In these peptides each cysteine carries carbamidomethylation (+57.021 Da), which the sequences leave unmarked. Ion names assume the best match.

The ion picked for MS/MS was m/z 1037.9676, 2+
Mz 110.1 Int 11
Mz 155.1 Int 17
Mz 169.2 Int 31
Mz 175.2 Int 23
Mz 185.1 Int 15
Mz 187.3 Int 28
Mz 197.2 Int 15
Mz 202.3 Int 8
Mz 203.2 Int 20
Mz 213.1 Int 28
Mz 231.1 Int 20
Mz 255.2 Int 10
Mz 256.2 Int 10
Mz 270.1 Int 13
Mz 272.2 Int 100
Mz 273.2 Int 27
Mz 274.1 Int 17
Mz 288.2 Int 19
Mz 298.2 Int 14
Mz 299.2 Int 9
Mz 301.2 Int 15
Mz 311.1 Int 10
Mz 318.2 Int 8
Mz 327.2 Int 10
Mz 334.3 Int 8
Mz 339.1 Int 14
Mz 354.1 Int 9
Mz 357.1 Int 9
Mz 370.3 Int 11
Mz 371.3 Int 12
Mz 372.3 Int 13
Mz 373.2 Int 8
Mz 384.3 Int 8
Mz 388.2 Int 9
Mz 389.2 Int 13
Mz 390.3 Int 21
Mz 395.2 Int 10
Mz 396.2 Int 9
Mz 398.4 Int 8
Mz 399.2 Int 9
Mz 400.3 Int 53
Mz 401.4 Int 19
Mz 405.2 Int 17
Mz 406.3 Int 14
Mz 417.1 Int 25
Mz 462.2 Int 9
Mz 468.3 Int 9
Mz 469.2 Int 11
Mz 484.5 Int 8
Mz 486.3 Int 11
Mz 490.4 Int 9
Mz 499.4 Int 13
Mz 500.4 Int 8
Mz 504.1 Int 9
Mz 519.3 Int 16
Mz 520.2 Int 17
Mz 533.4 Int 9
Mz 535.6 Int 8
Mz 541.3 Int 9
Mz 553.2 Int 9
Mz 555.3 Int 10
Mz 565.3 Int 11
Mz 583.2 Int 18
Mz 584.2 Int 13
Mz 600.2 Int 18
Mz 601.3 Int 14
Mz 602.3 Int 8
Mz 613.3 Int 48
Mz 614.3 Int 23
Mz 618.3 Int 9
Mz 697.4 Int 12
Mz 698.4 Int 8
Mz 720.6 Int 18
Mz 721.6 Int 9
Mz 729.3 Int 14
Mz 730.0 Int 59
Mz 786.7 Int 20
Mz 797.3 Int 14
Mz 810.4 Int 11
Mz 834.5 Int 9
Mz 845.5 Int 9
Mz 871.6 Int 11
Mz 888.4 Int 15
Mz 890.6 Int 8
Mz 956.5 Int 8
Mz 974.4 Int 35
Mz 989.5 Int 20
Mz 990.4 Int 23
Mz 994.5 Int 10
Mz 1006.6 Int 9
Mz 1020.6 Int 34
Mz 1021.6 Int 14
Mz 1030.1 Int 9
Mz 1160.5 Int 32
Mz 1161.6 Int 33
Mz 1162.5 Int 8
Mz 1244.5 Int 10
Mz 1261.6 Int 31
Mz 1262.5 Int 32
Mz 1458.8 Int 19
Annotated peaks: 175.2 y1+ +R, 272.2 y2+ +P, 400.3 y3+ +K, 499.4 y4+ +V, 613.3 y5+ +N, 888.4 y7+ +CD, 989.5 y8+ +T, 1160.5 y10+ +GN, 1261.6 y11+ +T, 231.1 b2+ +(+42.01)-GM, 288.2 b3+ +G, 417.1 b4+ +E, 504.1 b5+ +S, 618.3 b6+ +N, 255.2 y2-NH3+, 1244.5 y11-NH3+, 213.1 b2-H2O+, 270.1 b3-H2O+, 399.2 b4-H2O+, 600.2 b6-H2O+, 797.3 b8-NH3+, 203.2 a2+, 389.2 a4+, 401.4 y3+ iso1, 614.3 y5+ iso1
Proposed peptides:
1. (+42.01)-GMGESNPVTGNTCDNVKPR (moderate)
Precursor neutral mass: 2073.921 Da

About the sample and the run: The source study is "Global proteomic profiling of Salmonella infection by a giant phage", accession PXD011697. Organism of origin: Salmonella phage SPN3US. Sample details: material: cells; medium: M9CA medium with glucose. Proteolysis: trypsin. These spectra were measured on Orbitrap Fusion Lumos. Low-resolution MS/MS; allow 0.5 m/z on fragment masses.